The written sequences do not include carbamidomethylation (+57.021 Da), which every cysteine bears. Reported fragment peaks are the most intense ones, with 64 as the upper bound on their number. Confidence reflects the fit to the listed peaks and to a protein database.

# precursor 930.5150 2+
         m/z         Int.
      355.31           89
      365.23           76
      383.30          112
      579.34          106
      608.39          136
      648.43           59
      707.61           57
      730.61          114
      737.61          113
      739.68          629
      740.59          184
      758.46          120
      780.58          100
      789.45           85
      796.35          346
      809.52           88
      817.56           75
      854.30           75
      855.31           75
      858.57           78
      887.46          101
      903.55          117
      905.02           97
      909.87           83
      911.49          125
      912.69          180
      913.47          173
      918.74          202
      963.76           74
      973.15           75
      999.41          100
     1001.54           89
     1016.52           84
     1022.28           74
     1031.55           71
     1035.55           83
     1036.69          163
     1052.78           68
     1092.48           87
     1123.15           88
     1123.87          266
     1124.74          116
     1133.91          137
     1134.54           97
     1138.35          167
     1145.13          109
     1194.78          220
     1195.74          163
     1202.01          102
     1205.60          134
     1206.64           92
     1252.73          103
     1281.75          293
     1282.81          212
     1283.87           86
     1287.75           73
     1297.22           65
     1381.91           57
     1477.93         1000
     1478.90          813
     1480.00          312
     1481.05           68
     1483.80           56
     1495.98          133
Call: IGVLPVSASLDTVGWFAK
Match probability: 99%
Theoretical neutral mass: 1859.0193 Da; Precursor error: -2.1 ppm; Share of listed intensity explained: 48%; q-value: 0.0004; Order not fixed by the main ion series: I1-V3, P5-V6, L10-D11, G14-W15, F16-K18
Peaks accounted for: [(365.23, "y3 +FAK"), (608.39, "y5 +GW"), (707.61, "y6 +V"), (1036.69, "y9 +LDT"), (1194.78, "y11 +AS"), (1281.75, "y12 +S"), (1477.93, "y14 +PV"), (739.68, "y14++"), (796.35, "y15++ +L"), (383.30, "b4"), (737.61, "b8"), (1052.78, "b11 +SLD"), (1252.73, "b13 +TV"), (1495.98, "b15 +GW"), (648.43, "b7-H2O"), (1195.74, "y11 iso1"), (1282.81, "y12 iso1"), (1478.90, "y14 iso1")]

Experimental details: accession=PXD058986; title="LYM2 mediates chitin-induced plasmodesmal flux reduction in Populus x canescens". The sample under study is from Populus tremula x Populus alba. Enzyme: trypsin. Measurements were performed with LTQ Orbitrap Velos as the instrument. Fragment tolerance: 0.5 m/z.